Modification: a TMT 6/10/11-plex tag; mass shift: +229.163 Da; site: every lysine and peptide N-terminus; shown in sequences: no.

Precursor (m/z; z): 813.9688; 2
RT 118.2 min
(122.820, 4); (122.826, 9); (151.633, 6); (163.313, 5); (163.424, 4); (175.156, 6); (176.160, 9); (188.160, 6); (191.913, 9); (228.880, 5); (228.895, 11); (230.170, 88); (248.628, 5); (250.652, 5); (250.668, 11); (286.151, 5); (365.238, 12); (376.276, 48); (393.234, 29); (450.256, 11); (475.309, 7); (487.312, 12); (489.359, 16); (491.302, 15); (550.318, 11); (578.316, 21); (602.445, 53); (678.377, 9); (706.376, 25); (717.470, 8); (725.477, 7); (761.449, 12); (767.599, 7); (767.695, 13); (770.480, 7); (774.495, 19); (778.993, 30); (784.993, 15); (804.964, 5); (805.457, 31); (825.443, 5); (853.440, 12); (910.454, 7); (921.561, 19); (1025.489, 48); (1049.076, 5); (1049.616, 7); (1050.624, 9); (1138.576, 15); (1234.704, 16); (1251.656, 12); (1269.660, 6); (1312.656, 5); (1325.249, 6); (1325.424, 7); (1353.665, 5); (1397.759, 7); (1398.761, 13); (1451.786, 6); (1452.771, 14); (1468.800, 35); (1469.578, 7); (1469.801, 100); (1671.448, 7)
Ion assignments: 230.17 [tag ion]; 365.24 [a1]; 376.28 [y1]; 393.23 [b1]; 450.26 [b2]; 489.36 [y2]; 550.32 [a3]; 578.32 [b3]; 602.45 [y3]; 678.38 [a4]; 706.38 [b4]; 717.47 [y4]; 774.50 [y5]; 804.96 [precursor-H2O^2+]; 805.46 [precursor-NH3^2+]; 825.44 [a5]; 853.44 [b5]; 910.45 [b6]; 921.56 [y6]; 1025.49 [b7]; 1049.62 [y7]; 1050.62 [y7 iso1]; 1138.58 [b8]; 1234.70 [y9]; 1251.66 [b9]
Top candidate: YGQQFGDLLK (confidence 0.99)
Modified residues: only the fixed ones
Elemental formula: C70[13C]8H121N15[15N]2O20
Precursor error: +2.9 ppm
Matched intensity: 54%
Cleavages seen: 9 of 9
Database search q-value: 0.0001

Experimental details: Taxonomy: Lacticaseibacillus rhamnosus. Conditions of this sample: strain: BS-Pro-8 (KCTC 15876BP); material: bacterial vesicles (extracellular vesicles and cell-derived vesicles, pooled); method: TMT 6-plex, nano-LC C18, Orbitrap Exploris 480; tmt channels: extracellular vesicles and cell-derived vesicles. Enzymatic digestion was performed using trypsin. Fragmentation mode: HCD.